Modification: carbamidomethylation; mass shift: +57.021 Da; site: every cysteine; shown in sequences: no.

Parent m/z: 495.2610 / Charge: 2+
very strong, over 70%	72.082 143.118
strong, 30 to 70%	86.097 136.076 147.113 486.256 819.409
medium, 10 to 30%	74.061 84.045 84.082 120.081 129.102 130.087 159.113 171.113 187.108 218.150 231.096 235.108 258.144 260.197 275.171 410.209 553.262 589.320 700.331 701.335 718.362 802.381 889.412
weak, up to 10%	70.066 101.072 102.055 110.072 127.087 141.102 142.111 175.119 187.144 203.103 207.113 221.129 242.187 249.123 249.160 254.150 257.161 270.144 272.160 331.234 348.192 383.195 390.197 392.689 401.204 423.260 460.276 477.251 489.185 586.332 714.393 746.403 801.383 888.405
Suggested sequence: GLTEEEIAK
Probability: 99%
Elemental formula: C42H72N10O17
Precursor error: -0.2 ppm
Cleavages seen: 7 of 8
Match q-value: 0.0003
Protein: U3 small nucleolar RNA-associated protein 12 (DIP2, Q12220)
Position in protein: 307-315
Residues whose order the peaks leave open: G1-L2
Ion assignments:
mz,ion
147.113,y1
218.150,y2
331.234,y3
460.276,y4
589.320,y5
718.362,y6
819.409,y7
410.209,y7++
171.113,b2
272.160,b3
401.204,b4
129.102,y1-H2O
130.087,y1-NH3
701.335,y6-NH3
802.381,y7-NH3
254.150,b3-H2O
383.195,b4-H2O
143.118,a2
486.256,precursor-H2O++
203.103,int(TE-CO)
231.096,int(TE)
489.185,int(TEEE)
74.061,immonium T
84.045,immonium E-H2O
84.082,immonium K-NH3
86.097,immonium L/I
102.055,immonium E
Probable second peptide in the scan: VSTFYDQK [z=2] - b2 187.108, y2 275.171, y3 390.197, y4 553.262, y5 700.331, y6 801.383, y7 888.405

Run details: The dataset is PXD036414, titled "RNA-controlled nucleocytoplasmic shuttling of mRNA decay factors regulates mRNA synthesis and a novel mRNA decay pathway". The sample was sourced from Saccharomyces cerevisiae. The sample: treatment: anti-FLAG pull-down (bait Xrn1-FLAG); extract: SDS-PAGE in-gel tryptic digest. For digestion, trypsin was used. The spectra come from Q Exactive, and fragmentation was by HCD.